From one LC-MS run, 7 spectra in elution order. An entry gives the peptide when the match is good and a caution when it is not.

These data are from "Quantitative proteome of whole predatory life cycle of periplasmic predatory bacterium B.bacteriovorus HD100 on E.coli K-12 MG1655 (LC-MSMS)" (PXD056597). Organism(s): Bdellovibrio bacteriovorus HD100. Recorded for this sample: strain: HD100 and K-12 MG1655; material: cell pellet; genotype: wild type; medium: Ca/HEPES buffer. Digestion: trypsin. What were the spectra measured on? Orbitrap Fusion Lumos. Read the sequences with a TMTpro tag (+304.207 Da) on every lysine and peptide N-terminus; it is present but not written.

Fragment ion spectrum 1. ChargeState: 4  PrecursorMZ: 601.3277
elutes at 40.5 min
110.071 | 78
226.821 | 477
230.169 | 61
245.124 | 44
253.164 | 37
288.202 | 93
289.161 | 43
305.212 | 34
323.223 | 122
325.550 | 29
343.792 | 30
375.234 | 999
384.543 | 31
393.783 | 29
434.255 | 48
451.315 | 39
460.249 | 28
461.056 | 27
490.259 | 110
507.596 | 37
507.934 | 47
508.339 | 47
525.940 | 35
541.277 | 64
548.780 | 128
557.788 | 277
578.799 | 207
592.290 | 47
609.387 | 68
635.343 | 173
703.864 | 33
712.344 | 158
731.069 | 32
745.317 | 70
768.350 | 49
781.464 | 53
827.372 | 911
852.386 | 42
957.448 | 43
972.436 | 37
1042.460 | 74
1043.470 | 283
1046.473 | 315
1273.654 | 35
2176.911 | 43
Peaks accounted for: nothing assigned
Top candidate: no reliable match
Some peaks fit a peptide that may have been co-isolated: EYDDIRS/2 at m/z 601.30, with 375.234 [y3]; 490.259 [y4]; 712.344 [b3]; 768.350 [y6]; 827.372 [b4]

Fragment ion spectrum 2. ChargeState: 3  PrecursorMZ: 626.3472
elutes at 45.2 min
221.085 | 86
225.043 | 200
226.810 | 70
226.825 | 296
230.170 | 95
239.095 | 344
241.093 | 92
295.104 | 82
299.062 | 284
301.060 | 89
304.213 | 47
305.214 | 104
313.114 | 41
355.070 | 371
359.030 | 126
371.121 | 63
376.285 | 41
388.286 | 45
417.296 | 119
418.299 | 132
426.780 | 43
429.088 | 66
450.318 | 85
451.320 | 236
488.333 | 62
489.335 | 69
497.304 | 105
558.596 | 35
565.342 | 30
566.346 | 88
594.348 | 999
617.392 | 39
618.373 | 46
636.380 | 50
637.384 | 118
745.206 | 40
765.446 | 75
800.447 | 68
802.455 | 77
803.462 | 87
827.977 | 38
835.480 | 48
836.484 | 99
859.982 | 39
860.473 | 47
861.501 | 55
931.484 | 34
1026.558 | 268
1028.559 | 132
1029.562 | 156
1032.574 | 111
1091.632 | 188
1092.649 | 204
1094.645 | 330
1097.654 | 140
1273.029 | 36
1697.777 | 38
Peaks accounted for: nothing assigned
Top candidate: no confident match

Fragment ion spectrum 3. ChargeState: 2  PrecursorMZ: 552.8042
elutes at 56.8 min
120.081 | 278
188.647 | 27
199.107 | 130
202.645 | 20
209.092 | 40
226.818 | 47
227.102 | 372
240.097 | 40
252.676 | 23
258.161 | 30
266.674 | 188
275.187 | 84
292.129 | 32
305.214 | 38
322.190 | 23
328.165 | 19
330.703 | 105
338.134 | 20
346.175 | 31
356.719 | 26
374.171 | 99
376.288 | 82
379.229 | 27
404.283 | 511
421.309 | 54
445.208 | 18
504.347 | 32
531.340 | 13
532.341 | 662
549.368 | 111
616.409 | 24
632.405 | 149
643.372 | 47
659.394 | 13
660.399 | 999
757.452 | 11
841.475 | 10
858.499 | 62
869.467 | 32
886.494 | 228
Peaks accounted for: nothing assigned
Top candidate: none found

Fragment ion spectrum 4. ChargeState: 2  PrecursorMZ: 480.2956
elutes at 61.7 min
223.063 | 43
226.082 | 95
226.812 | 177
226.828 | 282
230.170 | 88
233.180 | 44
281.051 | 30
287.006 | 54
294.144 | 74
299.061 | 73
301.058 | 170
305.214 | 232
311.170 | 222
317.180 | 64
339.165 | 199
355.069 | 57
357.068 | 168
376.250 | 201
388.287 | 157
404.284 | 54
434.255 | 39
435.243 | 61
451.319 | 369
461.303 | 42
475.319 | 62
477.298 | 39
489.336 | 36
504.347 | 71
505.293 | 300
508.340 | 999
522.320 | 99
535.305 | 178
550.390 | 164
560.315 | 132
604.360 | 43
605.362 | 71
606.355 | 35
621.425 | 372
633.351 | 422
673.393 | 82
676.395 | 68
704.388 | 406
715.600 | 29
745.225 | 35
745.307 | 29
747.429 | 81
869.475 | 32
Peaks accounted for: nothing assigned
Top candidate: not identified

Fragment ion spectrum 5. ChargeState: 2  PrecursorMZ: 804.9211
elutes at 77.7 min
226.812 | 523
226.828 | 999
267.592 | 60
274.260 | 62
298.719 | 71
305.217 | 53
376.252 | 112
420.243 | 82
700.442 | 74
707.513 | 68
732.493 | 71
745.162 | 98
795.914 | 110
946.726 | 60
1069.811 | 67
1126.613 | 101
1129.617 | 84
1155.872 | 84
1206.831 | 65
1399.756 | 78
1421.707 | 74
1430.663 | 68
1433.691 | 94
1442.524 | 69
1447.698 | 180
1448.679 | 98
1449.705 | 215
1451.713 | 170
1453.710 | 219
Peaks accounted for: nothing assigned
Top candidate: unidentified

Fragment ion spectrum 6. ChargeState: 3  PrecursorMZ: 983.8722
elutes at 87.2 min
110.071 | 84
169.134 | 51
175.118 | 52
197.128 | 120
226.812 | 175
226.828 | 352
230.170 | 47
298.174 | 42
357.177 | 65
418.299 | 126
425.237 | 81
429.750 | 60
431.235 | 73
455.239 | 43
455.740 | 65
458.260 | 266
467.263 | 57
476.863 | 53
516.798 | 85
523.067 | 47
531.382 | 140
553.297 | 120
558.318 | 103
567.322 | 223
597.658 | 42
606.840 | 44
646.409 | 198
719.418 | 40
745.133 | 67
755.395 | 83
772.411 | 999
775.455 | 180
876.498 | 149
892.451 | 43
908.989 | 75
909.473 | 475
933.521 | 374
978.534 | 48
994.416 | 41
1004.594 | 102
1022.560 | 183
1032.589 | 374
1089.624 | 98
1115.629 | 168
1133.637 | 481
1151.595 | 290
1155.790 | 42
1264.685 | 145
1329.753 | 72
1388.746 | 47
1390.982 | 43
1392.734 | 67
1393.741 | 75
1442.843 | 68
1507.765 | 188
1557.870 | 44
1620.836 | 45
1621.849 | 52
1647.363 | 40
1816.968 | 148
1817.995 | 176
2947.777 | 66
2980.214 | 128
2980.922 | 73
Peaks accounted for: 175.118 [y1]; 431.235 [y3]; 772.411 [y6]; 909.473 [y7]; 455.239 [y7++]; 1022.560 [y8]; 1151.595 [y9]; 1264.685 [y10]; 1392.734 [y11]; 418.299 [b1]; 531.382 [b2]; 646.409 [b3]; 775.455 [b4]; 876.498 [b5]; 933.521 [b6]; 1032.589 [b7]; 1133.637 [b8]; 1329.753 [b10]; 1442.843 [b11]; 755.395 [y6-NH3]; 892.451 [y7-NH3]; 1115.629 [b8-H2O]; 1004.594 [a7]; 169.134 [int PV-CO]; 197.128 [int PV]; 298.174 [int VTP]; 110.071 [immonium H]; 455.740 [y7++ 13C]; 1393.741 [y11 13C]
Top candidate: LIDETGVTPVINQIELHPLMQQR picked at isotope +1
Confidence: 90%
Alternatives: nothing close

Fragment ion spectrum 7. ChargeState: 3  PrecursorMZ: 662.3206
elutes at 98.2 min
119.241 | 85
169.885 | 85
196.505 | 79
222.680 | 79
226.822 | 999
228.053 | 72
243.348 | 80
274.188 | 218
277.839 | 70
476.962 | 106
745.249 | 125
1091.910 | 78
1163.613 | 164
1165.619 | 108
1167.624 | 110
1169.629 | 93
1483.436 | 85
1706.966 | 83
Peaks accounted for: nothing assigned
Top candidate: no peptide assigned